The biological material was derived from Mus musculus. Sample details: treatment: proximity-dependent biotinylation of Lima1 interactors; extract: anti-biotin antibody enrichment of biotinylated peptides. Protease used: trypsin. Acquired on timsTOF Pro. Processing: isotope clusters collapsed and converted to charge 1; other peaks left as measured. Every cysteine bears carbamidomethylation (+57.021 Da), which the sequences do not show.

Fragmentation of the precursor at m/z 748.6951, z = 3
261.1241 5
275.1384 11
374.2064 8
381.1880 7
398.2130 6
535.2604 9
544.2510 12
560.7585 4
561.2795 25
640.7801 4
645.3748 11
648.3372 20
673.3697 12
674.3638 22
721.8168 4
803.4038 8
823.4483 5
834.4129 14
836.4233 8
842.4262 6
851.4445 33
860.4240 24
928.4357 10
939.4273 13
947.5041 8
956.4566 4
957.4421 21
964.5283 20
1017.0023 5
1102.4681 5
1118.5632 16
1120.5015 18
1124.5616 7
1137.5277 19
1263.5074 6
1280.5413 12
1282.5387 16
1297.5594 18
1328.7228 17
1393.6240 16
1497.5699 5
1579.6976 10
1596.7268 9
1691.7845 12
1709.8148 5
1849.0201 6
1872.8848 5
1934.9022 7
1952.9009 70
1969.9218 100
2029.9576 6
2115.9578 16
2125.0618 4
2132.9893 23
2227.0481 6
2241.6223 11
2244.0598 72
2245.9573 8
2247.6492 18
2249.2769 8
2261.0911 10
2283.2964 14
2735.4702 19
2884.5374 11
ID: no peptide assigned
Neutral mass: 2243.063 Da